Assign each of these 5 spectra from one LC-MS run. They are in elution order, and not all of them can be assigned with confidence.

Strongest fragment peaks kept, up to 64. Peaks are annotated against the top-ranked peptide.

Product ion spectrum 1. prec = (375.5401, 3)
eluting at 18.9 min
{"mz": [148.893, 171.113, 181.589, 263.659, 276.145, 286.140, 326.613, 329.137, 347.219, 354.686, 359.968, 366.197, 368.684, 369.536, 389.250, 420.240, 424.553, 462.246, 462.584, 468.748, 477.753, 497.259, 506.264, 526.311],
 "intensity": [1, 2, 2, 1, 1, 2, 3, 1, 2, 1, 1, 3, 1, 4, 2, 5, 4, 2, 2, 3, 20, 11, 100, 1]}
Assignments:
389.25 → y3 +TIR
526.31 → y4 +H
263.66 → y4^2
420.24 → y6^2 +K[Propionyl]E
477.75 → y7^2 +D
506.26 → y8^2 +G
171.11 → b2 +IG
286.14 → b3 +D
368.68 → b6^2 +K[Propionyl]EH
468.75 → y7-H2O^2
497.26 → y8-H2O^2
369.54 → p-H2O^3
Suggested sequence: IGDK[Propionyl]EHTIR (fairly confident)
PTMs: propionylation on K4 | Error: -0.1 ppm | Cleavages seen: 5 of 8 | Stretches of unproven order: K4-E5, T7-R9

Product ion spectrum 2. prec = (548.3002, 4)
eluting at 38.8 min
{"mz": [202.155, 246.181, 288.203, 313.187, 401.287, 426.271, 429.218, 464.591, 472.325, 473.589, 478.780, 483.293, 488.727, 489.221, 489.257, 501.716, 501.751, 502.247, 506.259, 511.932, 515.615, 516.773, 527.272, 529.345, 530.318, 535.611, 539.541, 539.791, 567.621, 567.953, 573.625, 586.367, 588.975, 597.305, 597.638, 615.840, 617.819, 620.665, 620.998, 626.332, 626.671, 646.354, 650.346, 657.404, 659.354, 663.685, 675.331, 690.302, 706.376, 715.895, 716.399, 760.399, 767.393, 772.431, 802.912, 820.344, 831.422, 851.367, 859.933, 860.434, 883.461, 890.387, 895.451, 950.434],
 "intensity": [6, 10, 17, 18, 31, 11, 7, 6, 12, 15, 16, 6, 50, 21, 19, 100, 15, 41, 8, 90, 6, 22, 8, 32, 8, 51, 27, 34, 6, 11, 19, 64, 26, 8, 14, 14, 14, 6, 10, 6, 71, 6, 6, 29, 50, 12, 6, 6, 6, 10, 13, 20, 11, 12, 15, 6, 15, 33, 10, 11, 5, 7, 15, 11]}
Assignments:
288.20 → y2 +IR
401.29 → y3 +I
472.33 → y4 +A
529.35 → y5 +G
586.37 → y6 +G
657.40 → y7 +A
772.43 → y8 +D
478.78 → y9^2 +K[Propionyl]
615.84 → y11^2 +HH
659.35 → y12^2 +S
715.90 → y13^2 +L
515.62 → y14^3 +N
588.98 → y16^3 +GY
626.67 → y17^3 +I
313.19 → b2 +K[Propionyl]Q
426.27 → b3 +I
483.29 → b4 +G
646.35 → b5 +Y
760.40 → b6 +N
617.82 → b10^2
473.59 → b11^3 +K[Propionyl]
767.39 → b12^2 +D
511.93 → b12^3
802.91 → b13^2 +A
535.61 → b13^3
831.42 → b14^2 +G
859.93 → b15^2 +G
573.63 → b15^3
895.45 → b16^2 +A
597.31 → b16^3
650.35 → y12-H2O^2
597.64 → b16^3+i
716.40 → y13^2+i
860.43 → b15^2+i
Suggested sequence: K[Propionyl]QIGYNLSHHK[Propionyl]DAGGAIIR (fairly confident)
PTMs: propionylation on K1 and propionylation on K11 | Error: +0.5 ppm | Cleavages seen: 15 of 18 | Stretches of unproven order: K1-Q2, I18-R19

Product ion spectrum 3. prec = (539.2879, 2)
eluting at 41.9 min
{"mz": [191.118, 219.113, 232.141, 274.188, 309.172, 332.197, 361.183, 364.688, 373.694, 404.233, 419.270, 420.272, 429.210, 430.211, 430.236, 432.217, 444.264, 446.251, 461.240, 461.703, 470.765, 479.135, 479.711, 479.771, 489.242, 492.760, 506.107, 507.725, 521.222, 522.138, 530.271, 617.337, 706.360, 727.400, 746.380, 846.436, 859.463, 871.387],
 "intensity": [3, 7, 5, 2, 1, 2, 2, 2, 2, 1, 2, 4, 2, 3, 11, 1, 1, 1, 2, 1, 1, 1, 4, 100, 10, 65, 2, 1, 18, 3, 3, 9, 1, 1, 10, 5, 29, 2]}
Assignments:
232.14 → y2 +GR
461.24 → y5 +ASA
617.34 → y6 +R
309.17 → y6^2
746.38 → y7 +E
373.69 → y7^2
859.46 → y8 +L
430.24 → y8^2
364.69 → y7-H2O^2
Suggested sequence: ESLERASAGR isolated at M+2 (leaning)

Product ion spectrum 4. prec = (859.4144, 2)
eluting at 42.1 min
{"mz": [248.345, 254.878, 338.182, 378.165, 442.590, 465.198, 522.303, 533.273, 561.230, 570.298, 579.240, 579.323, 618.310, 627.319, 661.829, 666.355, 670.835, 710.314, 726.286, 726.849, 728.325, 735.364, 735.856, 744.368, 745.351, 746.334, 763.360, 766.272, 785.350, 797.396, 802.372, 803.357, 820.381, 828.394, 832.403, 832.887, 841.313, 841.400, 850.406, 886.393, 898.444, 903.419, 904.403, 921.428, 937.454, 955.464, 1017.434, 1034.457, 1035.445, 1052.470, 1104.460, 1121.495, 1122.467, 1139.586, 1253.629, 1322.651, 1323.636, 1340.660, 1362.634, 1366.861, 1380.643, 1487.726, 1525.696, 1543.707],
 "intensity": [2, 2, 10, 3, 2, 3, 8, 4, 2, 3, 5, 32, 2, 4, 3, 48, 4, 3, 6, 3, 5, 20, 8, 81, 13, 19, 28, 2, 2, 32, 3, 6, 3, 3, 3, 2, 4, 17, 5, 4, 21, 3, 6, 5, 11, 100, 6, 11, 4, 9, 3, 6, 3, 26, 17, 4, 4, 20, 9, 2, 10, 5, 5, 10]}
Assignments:
338.18 → y2 +YR
522.30 → y3 +K[Propionyl]
579.32 → y4 +G
666.36 → y5 +S
797.40 → y6 +M
898.44 → y7 +T
955.46 → y8 +G
1139.59 → y9 +K[Propionyl]
570.30 → y9^2
1253.63 → y10 +N
627.32 → y10^2
1340.66 → y11 +S
670.84 → y11^2
1487.73 → y12 +F
744.37 → y12^2
378.17 → b3 +TEF
465.20 → b4 +S
579.24 → b5 +N
763.36 → b6 +K[Propionyl]
820.38 → b7 +G
921.43 → b8 +T
1052.47 → b9 +M
1380.64 → b12 +SGK[Propionyl]
1543.71 → b13 +Y
937.45 → y8-H2O
618.31 → y10-H2O^2
1322.65 → y11-H2O
1323.64 → y11-NH3
661.83 → y11-H2O^2
735.36 → y12-H2O^2
735.86 → y12-NH3^2
561.23 → b5-H2O
745.35 → b6-H2O
746.33 → b6-NH3
802.37 → b7-H2O
803.36 → b7-NH3
903.42 → b8-H2O
904.40 → b8-NH3
1034.46 → b9-H2O
1035.45 → b9-NH3
1121.50 → b10-H2O
1122.47 → b10-NH3
1362.63 → b12-H2O
1525.70 → b13-H2O
850.41 → p-H2O^2
533.27 → int FSNK[Propionyl]
Suggested sequence: TEFSNK[Propionyl]GTMSGK[Propionyl]YR (fairly confident)
PTMs: propionylation on K6 and propionylation on K12 | Error: +0.1 ppm | Cleavages seen: 12 of 13 | Stretches of unproven order: T1-E2

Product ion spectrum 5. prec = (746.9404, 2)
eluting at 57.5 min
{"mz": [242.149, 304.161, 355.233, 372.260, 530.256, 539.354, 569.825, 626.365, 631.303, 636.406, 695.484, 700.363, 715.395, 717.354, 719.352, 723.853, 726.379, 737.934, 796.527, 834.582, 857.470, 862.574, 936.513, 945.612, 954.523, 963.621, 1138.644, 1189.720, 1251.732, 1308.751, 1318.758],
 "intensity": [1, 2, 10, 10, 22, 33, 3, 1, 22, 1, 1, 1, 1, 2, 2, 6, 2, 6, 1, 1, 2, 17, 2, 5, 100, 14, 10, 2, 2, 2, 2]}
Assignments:
304.16 → y2 +ER
530.26 → y4 +PE
631.30 → y5 +T
857.47 → y7 +LL
954.52 → y8 +P
1138.64 → y9 +K[Propionyl]
569.83 → y9^2
1251.73 → y10 +L
626.37 → y10^2
1308.75 → y11 +G
242.15 → b2 +[Propionyl]-KG
355.23 → b3 +L
539.35 → b4 +K[Propionyl]
636.41 → b5 +P
862.57 → b7 +LL
963.62 → b8 +T
1189.72 → b10 +PE
1318.76 → b11 +E
726.38 → y6-H2O
936.51 → y8-H2O
945.61 → b8-H2O
834.58 → a7
737.93 → p-H2O^2
Suggested sequence: [Propionyl]-KGLK[Propionyl]PLLTPEER (tentative); or K[Propionyl]GLK[Propionyl]PLLTPEER (doubtful)
These differ only in where the modification sits.

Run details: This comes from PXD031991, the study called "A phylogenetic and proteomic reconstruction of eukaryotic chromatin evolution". Conditions of this sample: organism: Acanthamoeba castellanii; extract: acid-extracted histones. The enzyme used for digestion was trypsin. MS instrument: Orbitrap Fusion Lumos | fragmentation: CID.